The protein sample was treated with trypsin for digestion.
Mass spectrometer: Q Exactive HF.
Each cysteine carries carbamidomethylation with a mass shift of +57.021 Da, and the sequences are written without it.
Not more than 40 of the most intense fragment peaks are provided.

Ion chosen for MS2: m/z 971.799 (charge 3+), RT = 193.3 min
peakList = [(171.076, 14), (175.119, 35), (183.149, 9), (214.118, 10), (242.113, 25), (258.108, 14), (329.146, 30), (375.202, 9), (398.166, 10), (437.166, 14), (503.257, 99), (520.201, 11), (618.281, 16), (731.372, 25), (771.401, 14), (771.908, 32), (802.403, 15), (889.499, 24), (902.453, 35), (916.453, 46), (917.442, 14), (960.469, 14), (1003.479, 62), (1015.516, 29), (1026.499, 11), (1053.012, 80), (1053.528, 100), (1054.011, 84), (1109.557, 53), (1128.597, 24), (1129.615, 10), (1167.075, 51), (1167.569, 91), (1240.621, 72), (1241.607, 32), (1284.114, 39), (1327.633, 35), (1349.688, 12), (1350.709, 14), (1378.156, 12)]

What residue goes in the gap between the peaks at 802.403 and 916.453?
That is a gap of 114.050, so it matches asparagine (N) (residue mass 114.043).

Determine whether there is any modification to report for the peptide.
The answer is no.

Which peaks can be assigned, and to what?
175.119 is y1; 214.118 is int VN; 242.113 is b3-H2O; 258.108 is int QE; 329.146 is b4-H2O; 375.202 is y3; 437.166 is int SSFD; 503.257 is y4; 618.281 is y5; 731.372 is y6; 771.401 is y13++; 802.403 is y7; 902.453 is y15++; 916.453 is y8; 1003.479 is y17++; 1015.516 is y9; 1053.012 is y18++; 1109.557 is y19++; 1128.597 is y10; 1167.075 is y20++; 1167.569 is y20++ 13C; 1240.621 is y21++; 1284.114 is y22++; 1327.633 is y23++; 1378.156 is y24++

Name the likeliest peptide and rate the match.
  ASTSSFDIVSDFDRQELVNAIDQAER (0.99)

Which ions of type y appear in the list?
y1, y3, y4, y5, y6, y7, y8, y9, y10, y13, y15, y17, y18, y19, y20, y21, y22, y23 and y24.

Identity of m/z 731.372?
m/z 731.372 = y6; the last 6 residues (IDQAER), charge 1+.